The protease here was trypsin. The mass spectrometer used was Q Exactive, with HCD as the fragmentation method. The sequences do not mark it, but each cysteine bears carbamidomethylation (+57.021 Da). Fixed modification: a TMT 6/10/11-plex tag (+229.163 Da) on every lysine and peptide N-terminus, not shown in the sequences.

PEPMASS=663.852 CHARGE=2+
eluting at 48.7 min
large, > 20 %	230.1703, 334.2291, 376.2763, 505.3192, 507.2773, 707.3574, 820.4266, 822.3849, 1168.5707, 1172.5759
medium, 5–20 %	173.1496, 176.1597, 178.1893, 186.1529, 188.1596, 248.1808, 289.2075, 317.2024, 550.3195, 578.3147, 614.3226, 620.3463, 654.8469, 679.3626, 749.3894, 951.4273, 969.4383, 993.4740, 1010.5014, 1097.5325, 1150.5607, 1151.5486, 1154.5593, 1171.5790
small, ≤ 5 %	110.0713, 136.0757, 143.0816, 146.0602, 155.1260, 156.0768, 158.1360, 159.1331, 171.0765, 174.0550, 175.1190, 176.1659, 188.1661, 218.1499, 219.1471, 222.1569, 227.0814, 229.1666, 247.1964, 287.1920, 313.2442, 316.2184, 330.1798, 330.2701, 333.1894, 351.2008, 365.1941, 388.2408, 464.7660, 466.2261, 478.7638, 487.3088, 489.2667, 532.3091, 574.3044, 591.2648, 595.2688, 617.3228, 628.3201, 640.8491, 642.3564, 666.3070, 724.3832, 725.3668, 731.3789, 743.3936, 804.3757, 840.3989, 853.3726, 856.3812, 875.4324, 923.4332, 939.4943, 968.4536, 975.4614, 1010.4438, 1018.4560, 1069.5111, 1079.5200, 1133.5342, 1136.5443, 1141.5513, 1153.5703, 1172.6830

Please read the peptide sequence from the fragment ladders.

The precursor has m/z 663.852 and charge 2+, which gives a neutral mass of 1325.689 Da.

From the C-terminus, the y series, with water plus one proton (19.018) as its origin:
y1 376.2763: +357.2585 = K(+229.16)
y2 505.3192: +129.0429 = E
y3 620.3463: +115.0271 = D
y4 749.3894: +129.0431 = E
y5 820.4266: +71.0372 = A
y6 1010.5014: +190.0748 = W(+3.99)
MH+ exceeds the last y ion by 316.20, corresponding to S with the terminal +229.16

b ions in order from the N-terminus, measured from a proton (1.007):
b1 317.2024: +316.1951 = S with the terminal +229.16
b2 507.2773: +190.0749 = W(+3.99)
b3 578.3147: +71.0374 = A
b4 707.3574: +129.0427 = E
b5 822.3849: +115.0275 = D
b6 951.4273: +129.0424 = E
Last b ion to MH+ minus water: 357.26 = K(+229.16)

The matched peptide is SW[+3.9949]AEDEK, calculated mass 1325.687 Da.

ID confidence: highly likely, 90%
Fragment ions: 376.28 -> y1, 505.32 -> y2, 620.35 -> y3, 749.39 -> y4, 820.43 -> y5, 1010.50 -> y6, 317.20 -> b1, 507.28 -> b2, 578.31 -> b3, 707.36 -> b4, 822.38 -> b5, 951.43 -> b6, 487.31 -> y2-H2O, 731.38 -> y4-H2O, 993.47 -> y6-NH3, 489.27 -> b2-H2O, 804.38 -> b5-H2O, 289.21 -> a1, 550.32 -> a3, 679.36 -> a4, 923.43 -> a6, 654.85 -> precursor-H2O^2, 230.17 -> whole tag